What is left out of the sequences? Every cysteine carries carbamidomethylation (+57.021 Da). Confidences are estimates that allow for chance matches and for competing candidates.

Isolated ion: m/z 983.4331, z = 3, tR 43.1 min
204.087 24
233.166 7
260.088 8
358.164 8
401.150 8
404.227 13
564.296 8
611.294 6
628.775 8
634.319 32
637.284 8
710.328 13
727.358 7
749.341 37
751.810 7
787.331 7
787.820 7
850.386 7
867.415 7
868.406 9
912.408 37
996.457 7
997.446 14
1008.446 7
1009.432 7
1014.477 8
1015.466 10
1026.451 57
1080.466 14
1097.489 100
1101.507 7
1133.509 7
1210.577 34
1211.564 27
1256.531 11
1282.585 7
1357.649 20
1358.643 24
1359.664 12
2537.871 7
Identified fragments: 404.227 = y4, 634.319 = y6, 749.341 = y7, 912.408 = y8, 1026.451 = y9, 1097.489 = y10, 1210.577 = y11, 1357.649 = y12, 564.296 = b5, 727.358 = b6, 1014.477 = b9, 1101.507 = b10, 637.284 = b12(2+), 1008.446 = y9-18, 1009.432 = y9-17, 1080.466 = y10-17, 710.328 = b6-17, 867.415 = b8-18, 868.406 = b8-17, 996.457 = b9-18, 997.446 = b9-17, 1256.531 = b12-17, 628.775 = b12-17(2+), 751.810 = b14-18(2+), 787.331 = b15-18(2+), 787.820 = b15-17(2+), 260.088 = internal SGD, 1358.643 = y12+i
Ranked matches: {"QQAHVYSAESGDCSAFLANYDTESAAR": 0.99}
PTMs: only the fixed ones | Elemental formula: C123H182N36O47S | Error: +3.3 ppm | Bond coverage: 13 of 26 | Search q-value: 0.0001 | Measured neutral mass: 2947.277 Da | Residues the ladder does not order: Q1-V5, S7-E9, G11-D12, C13-A15, T22-E23, S24-R27

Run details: Protease for the digest: trypsin. The fragmentation method was HCD, and the measurements were made on Q Exactive.